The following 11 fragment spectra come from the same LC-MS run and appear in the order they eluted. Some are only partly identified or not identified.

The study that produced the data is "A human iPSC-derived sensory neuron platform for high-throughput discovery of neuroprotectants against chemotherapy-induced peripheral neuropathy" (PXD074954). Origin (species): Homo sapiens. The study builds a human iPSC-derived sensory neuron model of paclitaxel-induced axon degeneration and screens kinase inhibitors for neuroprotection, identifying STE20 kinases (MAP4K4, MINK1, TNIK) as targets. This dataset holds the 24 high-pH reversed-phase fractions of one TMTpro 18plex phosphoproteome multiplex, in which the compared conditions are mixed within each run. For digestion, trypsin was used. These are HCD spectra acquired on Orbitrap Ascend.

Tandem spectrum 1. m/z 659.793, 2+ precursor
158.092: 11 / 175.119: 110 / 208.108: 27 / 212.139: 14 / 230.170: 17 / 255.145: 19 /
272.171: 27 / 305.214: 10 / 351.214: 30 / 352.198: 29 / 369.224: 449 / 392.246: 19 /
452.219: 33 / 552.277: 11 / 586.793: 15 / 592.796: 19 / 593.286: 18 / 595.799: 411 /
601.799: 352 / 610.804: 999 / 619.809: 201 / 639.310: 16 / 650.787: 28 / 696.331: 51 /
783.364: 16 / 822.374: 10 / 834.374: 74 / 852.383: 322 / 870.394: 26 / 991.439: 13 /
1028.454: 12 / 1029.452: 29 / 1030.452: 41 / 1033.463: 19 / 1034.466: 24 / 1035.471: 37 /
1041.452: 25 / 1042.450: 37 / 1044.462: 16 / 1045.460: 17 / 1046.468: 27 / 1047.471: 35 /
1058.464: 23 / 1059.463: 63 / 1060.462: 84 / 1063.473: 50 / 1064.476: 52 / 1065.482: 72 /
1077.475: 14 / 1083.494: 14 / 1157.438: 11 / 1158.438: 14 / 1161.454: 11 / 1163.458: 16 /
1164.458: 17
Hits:
#1 [TMTpro]-SC[Carbamidomethyl]SGSS[Phospho]PPR: 0.99
Mods: a TMTpro tag on the N-terminus, carbamidomethylation on C2 and phosphorylation on S6 | Molecular formula: C43[13C]7H85N14[15N]2O21PS | Explained intensity: 52% | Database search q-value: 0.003 | Protein: Serine/arginine repetitive matrix protein 2 (SRRM2, Q9UQ35) | Species: Homo sapiens
Assignments: 158.092 (y1-NH3); 175.119 (y1); 255.145 (y2-NH3); 272.171 (y2); 305.214 (cleaved tag); 351.214 (y3-H2O); 352.198 (y3-NH3); 369.224 (y3); 392.246 (b1); 552.277 (b2); 610.804 (p-H3PO4²⁺); 639.310 (b3); 650.787 (p-H2O²⁺); 696.331 (b4); 783.364 (b5); 852.383 (b6-H3PO4)

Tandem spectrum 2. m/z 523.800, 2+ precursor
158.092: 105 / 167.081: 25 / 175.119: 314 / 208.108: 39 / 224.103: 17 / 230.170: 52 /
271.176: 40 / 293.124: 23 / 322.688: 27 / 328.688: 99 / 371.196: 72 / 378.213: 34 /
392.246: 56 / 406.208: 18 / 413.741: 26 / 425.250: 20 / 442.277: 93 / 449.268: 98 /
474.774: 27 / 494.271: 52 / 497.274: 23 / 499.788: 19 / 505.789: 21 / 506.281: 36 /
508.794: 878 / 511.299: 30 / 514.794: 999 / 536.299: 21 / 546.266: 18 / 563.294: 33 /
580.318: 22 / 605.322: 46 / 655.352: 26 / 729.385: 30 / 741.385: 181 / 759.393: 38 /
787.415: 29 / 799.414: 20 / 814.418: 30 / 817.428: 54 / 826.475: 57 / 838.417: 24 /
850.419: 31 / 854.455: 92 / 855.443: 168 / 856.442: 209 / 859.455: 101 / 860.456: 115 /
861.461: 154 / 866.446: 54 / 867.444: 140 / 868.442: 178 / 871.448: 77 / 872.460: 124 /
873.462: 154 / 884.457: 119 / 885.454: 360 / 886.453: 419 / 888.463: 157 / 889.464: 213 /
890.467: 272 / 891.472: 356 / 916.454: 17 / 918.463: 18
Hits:
#1 [TMTpro]-SGSS[Dehydrated]PGLR: 0.90
Mods: a TMTpro tag on the N-terminus and dehydration on S4 | Molecular formula: C38[13C]7H76N12[15N]2O14 | Explained intensity: 29% | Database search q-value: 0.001 | Protein: Serine/arginine repetitive matrix protein 2 (SRRM2, Q9UQ35) | Species: Homo sapiens
Assignments: 158.092 (y1-NH3); 175.119 (y1); 224.103 (S[Dehydrated]PG internal); 271.176 (y2-NH3); 392.246 (b1); 425.250 (y4-NH3); 442.277 (y4); 449.268 (b2); 494.271 (y5-NH3); 511.299 (y5); 514.794 (p-H2O²⁺); 536.299 (b3); 580.318 (y6-H2O); 605.322 (b4); 655.352 (y7); 741.385 (b6-H2O); 759.393 (b6)

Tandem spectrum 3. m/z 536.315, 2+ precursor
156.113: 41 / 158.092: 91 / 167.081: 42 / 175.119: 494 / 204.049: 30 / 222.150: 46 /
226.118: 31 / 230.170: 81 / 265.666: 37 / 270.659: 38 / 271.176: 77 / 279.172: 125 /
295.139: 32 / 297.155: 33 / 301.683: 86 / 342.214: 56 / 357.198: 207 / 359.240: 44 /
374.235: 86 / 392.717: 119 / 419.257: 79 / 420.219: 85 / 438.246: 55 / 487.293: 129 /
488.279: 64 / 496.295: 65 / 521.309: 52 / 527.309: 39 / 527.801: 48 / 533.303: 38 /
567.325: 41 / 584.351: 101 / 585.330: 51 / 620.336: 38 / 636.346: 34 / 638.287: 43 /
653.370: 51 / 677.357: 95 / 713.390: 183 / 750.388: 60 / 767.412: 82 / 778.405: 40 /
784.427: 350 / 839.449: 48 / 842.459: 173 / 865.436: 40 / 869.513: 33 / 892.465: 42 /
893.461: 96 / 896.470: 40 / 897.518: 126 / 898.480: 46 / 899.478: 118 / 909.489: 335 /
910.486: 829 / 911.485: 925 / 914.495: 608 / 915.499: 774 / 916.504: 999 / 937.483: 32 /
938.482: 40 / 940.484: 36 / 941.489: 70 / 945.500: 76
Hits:
#1 [TMTpro]-NS[Dehydrated]PQALR: 0.90
Mods: a TMTpro tag on the N-terminus and dehydration on S2 | Molecular formula: C40[13C]7H79N13[15N]2O13 | Explained intensity: 24% | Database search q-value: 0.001 | Protein: Serine/threonine-protein kinase TAO1 (TAOK1, Q7L7X3) | Species: Homo sapiens
Assignments: 158.092 (y1-NH3); 175.119 (y1); 271.176 (y2-NH3); 295.139 (S[Dehydrated]PQ internal); 297.155 (PQA internal); 342.214 (y3-NH3); 359.240 (y3); 419.257 (b1); 487.293 (y4); 488.279 (b2); 527.309 (p-H2O²⁺); 527.801 (p-NH3²⁺); 567.325 (b3-H2O); 584.351 (y5); 585.330 (b3); 636.346 (y6-NH3); 653.370 (y6); 713.390 (b4); 784.427 (b5); 869.513 (a6); 897.518 (b6)

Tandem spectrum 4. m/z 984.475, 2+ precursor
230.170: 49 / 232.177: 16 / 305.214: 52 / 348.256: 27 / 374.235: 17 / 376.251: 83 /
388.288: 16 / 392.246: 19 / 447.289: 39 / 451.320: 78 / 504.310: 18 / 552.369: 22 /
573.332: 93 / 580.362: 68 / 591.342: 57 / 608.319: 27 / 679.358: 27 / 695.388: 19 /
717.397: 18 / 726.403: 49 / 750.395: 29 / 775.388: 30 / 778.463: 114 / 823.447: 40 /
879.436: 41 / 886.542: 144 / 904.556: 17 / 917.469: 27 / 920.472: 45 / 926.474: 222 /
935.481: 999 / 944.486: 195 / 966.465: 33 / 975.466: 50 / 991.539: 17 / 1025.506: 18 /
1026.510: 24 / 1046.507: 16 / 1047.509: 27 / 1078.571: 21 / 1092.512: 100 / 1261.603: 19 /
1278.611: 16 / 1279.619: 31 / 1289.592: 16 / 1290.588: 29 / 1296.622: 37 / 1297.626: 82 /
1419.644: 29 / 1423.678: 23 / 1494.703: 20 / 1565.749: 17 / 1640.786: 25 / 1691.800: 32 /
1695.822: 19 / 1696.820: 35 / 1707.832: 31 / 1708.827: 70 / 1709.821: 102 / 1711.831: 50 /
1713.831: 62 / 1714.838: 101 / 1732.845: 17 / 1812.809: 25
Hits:
#1 [TMTpro]-AAGS[Phospho]PSSSDQDEK[TMTpro] via the M+1 peak: 0.55
#2 [TMTpro]-AAGSPSS[Phospho]SDQDEK[TMTpro] via the M+1 peak: 0.15
#3 [TMTpro]-AAGSPS[Phospho]SSDQDEK[TMTpro] via the M+1 peak: 0.15
The peaks do not settle the modification site.
Protein: Protein PRRC2C (PRRC2C, Q9Y520) | Species: Homo sapiens
Assignments, assuming the first: 305.214 (cleaved tag); 348.256 (a1); 376.251 (b1); 447.289 (b2); 451.320 (y1); 504.310 (b3); 573.332 (b4-H3PO4); 580.362 (y2); 695.388 (y3); 823.447 (y4); 920.472 (y5-H2O); 1025.506 (y6); 1026.510 (y6 13C); 1046.507 (b9-H3PO4); 1047.509 (b9-H3PO4 13C); 1278.611 (y9-H2O); 1279.619 (y9-H2O 13C); 1289.592 (b11-H3PO4); 1290.588 (b11-H3PO4 13C); 1296.622 (y9); 1297.626 (y9 13C)

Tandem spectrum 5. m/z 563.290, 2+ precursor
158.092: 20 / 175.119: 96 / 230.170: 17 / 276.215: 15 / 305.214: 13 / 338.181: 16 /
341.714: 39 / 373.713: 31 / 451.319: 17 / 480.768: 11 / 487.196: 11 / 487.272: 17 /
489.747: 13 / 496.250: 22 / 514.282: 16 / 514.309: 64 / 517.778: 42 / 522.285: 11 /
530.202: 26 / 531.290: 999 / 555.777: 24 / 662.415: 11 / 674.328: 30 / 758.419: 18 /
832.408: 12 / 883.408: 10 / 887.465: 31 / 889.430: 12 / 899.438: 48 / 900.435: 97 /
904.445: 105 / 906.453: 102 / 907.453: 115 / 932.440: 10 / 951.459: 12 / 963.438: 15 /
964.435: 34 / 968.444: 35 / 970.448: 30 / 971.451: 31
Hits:
#1 [TMTpro]-M[Oxidation]GLS[Dehydrated]MER: 0.30
Assignments: 158.092 (y1-NH3); 175.119 (y1); 305.214 (cleaved tag); 487.196 (y4-NH3); 531.290 (p-CH4SO²⁺); 674.328 (y6); 758.419 (b5-CH4SO); 887.465 (b6-CH4SO); 951.459 (b6)

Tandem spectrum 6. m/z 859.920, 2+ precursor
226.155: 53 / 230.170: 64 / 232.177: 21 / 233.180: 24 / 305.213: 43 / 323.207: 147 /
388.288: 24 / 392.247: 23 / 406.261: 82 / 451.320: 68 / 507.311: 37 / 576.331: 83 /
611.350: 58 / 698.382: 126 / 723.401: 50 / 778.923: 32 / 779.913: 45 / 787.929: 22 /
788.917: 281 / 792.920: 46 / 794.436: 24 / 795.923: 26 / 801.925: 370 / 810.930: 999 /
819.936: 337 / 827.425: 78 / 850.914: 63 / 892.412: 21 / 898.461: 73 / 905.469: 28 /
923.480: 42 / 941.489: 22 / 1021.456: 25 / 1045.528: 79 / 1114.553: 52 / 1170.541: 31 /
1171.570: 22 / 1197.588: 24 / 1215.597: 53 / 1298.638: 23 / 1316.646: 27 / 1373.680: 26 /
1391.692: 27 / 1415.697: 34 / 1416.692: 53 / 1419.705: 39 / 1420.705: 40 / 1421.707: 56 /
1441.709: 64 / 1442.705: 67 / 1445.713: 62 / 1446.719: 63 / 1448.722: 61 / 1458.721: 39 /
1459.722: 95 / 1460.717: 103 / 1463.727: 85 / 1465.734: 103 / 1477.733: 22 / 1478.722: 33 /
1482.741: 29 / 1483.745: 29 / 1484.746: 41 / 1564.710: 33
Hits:
#1 [TMTpro]-TTS[Phospho]FAESC[Carbamidomethyl]K[TMTpro]: 0.99
Mods: a TMTpro tag on the N-terminus, phosphorylation on S3, carbamidomethylation on C8 and a TMTpro tag on K9 | Molecular formula: C58[13C]14H118N13[15N]4O26PS | Explained intensity: 42% | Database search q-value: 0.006 | Protein: Glycogen synthase kinase-3 beta (GSK3B, P49841) | Species: Homo sapiens
Assignments: 305.213 (cleaved tag); 406.261 (b1); 451.320 (y1); 507.311 (b2); 576.331 (b3-H3PO4); 611.350 (y2); 698.382 (y3); 723.401 (b4-H3PO4); 794.436 (b5-H3PO4); 810.930 (p-H3PO4²⁺); 827.425 (y4); 850.914 (p-H2O²⁺); 892.412 (b5); 898.461 (y5); 923.480 (b6-H3PO4); 1021.456 (b6); 1045.528 (y6); 1114.553 (y7-H3PO4); 1170.541 (b8-H3PO4); 1215.597 (y8-H3PO4)

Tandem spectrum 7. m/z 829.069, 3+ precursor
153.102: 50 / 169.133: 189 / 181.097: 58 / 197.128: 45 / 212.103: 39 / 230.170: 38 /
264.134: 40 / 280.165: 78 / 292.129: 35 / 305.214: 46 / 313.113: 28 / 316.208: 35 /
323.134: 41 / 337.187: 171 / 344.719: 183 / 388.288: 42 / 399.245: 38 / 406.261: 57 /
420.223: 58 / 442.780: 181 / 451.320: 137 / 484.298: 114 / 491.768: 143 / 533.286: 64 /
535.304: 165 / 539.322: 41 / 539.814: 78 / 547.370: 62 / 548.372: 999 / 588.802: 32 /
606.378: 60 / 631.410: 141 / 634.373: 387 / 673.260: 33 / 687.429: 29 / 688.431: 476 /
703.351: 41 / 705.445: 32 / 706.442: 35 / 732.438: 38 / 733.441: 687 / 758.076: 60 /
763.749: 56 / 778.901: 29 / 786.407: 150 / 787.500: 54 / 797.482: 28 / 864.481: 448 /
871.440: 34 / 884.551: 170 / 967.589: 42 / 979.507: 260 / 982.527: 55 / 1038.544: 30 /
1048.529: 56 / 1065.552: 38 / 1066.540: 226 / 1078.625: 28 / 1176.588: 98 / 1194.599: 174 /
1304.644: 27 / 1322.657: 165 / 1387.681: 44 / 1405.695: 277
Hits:
#1 [TMTpro]-TEVVMN[Deamidated]SQQT[Phospho]PVGT[Phospho]PK[TMTpro]: 0.90
Mods: a TMTpro tag on the N-terminus, deamidation on N6, phosphorylation on T10, phosphorylation on T14 and a TMTpro tag on K16 | Molecular formula: C88[13C]14H173N21[15N]4O39P2S | Explained intensity: 80% | Protein: Paralemmin-1 (PALM, O75781) | Species: Homo sapiens
Assignments: 169.133 (PV-CO internal); 197.128 (PV internal); 305.214 (cleaved tag); 316.208 (y3-H3PO4²⁺); 344.719 (y4-H3PO4²⁺); 406.261 (b1); 442.780 (y6-H3PO4²⁺); 451.320 (y1); 491.768 (y6²⁺); 533.286 (y7-H3PO4²⁺); 535.304 (b2); 548.372 (y2); 606.378 (a3); 631.410 (y3-H3PO4); 634.373 (b3); 688.431 (y4-H3PO4); 705.445 (a4); 733.441 (b4); 786.407 (y4); 787.500 (y5-H3PO4); 864.481 (b5); 884.551 (y6-H3PO4); 979.507 (b6); 982.527 (y6); 1038.544 (a7); 1048.529 (b7-H2O); 1066.540 (b7); 1176.588 (b8-H2O); 1194.599 (b8); 1304.644 (b9-H2O); 1322.657 (b9); 1405.695 (b10-H3PO4)

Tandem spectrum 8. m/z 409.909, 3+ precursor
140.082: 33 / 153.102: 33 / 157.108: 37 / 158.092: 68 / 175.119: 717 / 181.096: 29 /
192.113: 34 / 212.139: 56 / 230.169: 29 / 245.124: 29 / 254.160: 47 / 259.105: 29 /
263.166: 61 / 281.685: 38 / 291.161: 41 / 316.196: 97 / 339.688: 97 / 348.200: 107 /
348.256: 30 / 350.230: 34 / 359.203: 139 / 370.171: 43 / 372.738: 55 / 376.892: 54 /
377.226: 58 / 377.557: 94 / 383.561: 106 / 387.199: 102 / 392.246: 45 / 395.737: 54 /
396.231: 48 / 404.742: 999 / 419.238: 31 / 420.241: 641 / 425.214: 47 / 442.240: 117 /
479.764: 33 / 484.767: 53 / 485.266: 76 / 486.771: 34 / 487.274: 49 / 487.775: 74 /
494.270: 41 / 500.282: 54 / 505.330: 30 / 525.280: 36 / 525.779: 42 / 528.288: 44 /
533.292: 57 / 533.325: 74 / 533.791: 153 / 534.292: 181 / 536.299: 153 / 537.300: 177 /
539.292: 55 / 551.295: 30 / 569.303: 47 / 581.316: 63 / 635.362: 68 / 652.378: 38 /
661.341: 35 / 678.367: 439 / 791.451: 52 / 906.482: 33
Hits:
#1 [TMTpro]-DIPRT[Dehydrated]PSR: 0.90
Mods: a TMTpro tag on the N-terminus and dehydration on T5 | Molecular formula: C47[13C]7H91N15[15N]2O15 | Explained intensity: 61% | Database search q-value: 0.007 | Protein: Serine/arginine repetitive matrix protein 2 (SRRM2, Q9UQ35) | Species: Homo sapiens
Assignments: 153.102 (T[Dehydrated]P-CO internal); 157.108 (y1-H2O); 158.092 (y1-NH3); 175.119 (y1); 181.096 (T[Dehydrated]P internal); 245.124 (y2-NH3); 254.160 (PR internal); 291.161 (y5-NH3²⁺); 339.688 (y6-NH3²⁺); 348.200 (y6²⁺); 359.203 (y3); 392.246 (a1); 395.737 (y7-H2O²⁺); 396.231 (y7-NH3²⁺); 404.742 (y7²⁺); 420.241 (b1); 425.214 (y4-NH3); 442.240 (y4); 505.330 (a2); 533.325 (b2); 581.316 (y5-NH3); 678.367 (y6-NH3); 791.451 (y7-NH3)

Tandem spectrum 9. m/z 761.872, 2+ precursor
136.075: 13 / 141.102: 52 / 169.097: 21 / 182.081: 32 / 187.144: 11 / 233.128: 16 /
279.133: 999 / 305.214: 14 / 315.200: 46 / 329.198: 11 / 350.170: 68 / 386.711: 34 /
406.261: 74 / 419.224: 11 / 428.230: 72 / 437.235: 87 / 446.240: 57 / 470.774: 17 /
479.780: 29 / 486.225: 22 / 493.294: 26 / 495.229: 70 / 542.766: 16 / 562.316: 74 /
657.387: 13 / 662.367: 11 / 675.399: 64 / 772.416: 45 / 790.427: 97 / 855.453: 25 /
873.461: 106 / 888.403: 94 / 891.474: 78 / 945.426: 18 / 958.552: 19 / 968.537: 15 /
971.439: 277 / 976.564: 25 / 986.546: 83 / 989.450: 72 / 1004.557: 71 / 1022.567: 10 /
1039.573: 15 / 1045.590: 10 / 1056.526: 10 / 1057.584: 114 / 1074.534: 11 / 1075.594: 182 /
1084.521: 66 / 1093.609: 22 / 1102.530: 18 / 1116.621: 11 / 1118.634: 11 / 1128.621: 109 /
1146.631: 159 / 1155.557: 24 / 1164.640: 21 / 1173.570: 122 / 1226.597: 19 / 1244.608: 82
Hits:
#1 [TMTpro]-TSS[Phospho]LDTLAAPY: 0.95
Mods: a TMTpro tag on the N-terminus and phosphorylation on S3 | Molecular formula: C58[13C]7H105N12[15N]2O25P | Explained intensity: 70% | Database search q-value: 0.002 | Protein: Protein FAM117B (FAM117B, Q6P1L5) | Species: Homo sapiens
Assignments: 136.075 (Imm-Y); 141.102 (AP-CO internal); 169.097 (AP internal); 182.081 (y1); 279.133 (y2); 305.214 (cleaved tag); 350.170 (y3); 406.261 (b1); 493.294 (b2); 562.316 (b3-H3PO4); 675.399 (b4-H3PO4); 790.427 (b5-H3PO4); 888.403 (b5); 891.474 (b6-H3PO4); 971.439 (b6-H2O); 989.450 (b6); 1004.557 (b7-H3PO4); 1074.534 (a7); 1075.594 (b8-H3PO4); 1084.521 (b7-H2O); 1102.530 (b7); 1146.631 (b9-H3PO4); 1155.557 (b8-H2O); 1173.570 (b8); 1226.597 (b9-H2O); 1244.608 (b9)

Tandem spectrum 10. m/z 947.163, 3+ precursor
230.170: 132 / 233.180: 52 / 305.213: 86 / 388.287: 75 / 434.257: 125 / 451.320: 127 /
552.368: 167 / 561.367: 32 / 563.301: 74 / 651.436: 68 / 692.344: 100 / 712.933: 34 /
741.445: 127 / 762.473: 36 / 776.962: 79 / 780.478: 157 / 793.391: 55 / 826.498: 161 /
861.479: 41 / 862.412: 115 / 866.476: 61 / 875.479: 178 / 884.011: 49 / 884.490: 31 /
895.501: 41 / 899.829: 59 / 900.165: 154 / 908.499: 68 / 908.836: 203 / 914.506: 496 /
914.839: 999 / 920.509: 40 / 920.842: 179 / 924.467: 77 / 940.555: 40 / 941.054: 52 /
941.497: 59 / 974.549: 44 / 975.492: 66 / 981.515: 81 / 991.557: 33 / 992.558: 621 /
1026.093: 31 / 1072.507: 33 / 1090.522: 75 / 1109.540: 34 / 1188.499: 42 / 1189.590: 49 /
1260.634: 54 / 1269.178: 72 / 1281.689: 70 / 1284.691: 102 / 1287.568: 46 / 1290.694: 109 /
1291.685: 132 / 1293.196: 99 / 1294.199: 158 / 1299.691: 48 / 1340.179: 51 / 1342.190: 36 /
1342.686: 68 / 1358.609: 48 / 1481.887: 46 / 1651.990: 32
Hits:
#1 [TMTpro]-EEETS[Phospho]IDVAGK[TMTpro]PN[Deamidated]EVTK[TMTpro]: 0.90
Mods: a TMTpro tag on the N-terminus, phosphorylation on S5, a TMTpro tag on K11, deamidation on N13 and a TMTpro tag on K17 | Molecular formula: C101[13C]21H203N22[15N]6O45P | Explained intensity: 69% | Protein: Monocarboxylate transporter 1 (SLC16A1, P53985) | Species: Homo sapiens
Assignments: 305.213 (cleaved tag); 434.257 (b1); 451.320 (y1); 552.368 (y2); 561.367 (AGK[TMTpro] internal); 563.301 (b2); 651.436 (y3); 692.344 (b3); 712.933 (y7²⁺); 741.445 (y8²⁺); 762.473 (y4-H2O); 776.962 (y9²⁺); 780.478 (y4); 793.391 (b4); 826.498 (y10²⁺); 862.412 (b5-H3PO4); 875.479 (b11-H3PO4²⁺); 884.011 (y11²⁺); 895.501 (y5); 914.506 (p-H3PO4³⁺); 914.839 (p-H3PO4³⁺ 13C); 924.467 (b11²⁺); 940.555 (y12²⁺); 941.054 (y12²⁺ 13C); 941.497 (p-NH3³⁺); 974.549 (y6-H2O); 975.492 (b6-H3PO4); 981.515 (b13-H3PO4²⁺); 992.558 (y6); 1090.522 (b7-H3PO4); 1188.499 (b7); 1189.590 (b8-H3PO4); 1260.634 (b9-H3PO4); 1287.568 (b8); 1358.609 (b9); 1481.887 (y8); 1651.990 (y10)

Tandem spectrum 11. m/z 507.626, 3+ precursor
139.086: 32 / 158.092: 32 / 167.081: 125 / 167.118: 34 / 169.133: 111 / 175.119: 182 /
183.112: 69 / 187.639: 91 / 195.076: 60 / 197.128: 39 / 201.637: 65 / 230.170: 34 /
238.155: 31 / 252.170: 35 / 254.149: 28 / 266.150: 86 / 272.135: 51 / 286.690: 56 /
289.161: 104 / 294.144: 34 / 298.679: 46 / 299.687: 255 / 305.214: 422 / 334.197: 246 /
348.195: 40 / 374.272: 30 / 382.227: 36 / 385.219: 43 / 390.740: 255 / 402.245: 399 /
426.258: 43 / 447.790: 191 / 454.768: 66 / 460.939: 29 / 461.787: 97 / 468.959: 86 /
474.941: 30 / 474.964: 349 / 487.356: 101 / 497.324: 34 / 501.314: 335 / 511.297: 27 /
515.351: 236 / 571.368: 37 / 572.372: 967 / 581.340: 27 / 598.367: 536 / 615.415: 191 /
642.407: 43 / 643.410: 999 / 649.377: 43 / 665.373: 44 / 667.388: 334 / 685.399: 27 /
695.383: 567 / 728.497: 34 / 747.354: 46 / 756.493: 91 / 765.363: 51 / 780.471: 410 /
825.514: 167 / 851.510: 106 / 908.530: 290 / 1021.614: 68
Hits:
#1 [TMTpro]-PLGAIS[Phospho]PVLNR: 0.90
Mods: a TMTpro tag on the N-terminus and phosphorylation on S6 | Molecular formula: C59[13C]7H115N16[15N]2O20P | Explained intensity: 78% | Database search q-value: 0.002 | Protein: PDZ domain-containing protein 8 (PDZD8, Q8NEN9) | Species: Homo sapiens
Assignments: 158.092 (y1-NH3); 169.133 (PV-CO internal); 175.119 (y1); 197.128 (PV internal); 272.135 (y2-NH3); 289.161 (y2); 299.687 (y5²⁺); 305.214 (cleaved tag); 334.197 (y6-H3PO4²⁺); 374.272 (a1); 385.219 (y3-NH3); 390.740 (y7-H3PO4²⁺); 402.245 (y3); 426.258 (y8-H3PO4²⁺); 454.768 (y9-H3PO4²⁺); 474.964 (p-H3PO4³⁺); 487.356 (a2); 501.314 (y4); 515.351 (b2); 572.372 (b3); 581.340 (y5-NH3); 598.367 (y5); 615.415 (a4); 643.410 (b4); 667.388 (y6-H3PO4); 728.497 (a5); 747.354 (y6-H2O); 756.493 (b5); 765.363 (y6); 780.471 (y7-H3PO4); 825.514 (b6-H3PO4); 851.510 (y8-H3PO4); 908.530 (y9-H3PO4); 1021.614 (y10-H3PO4)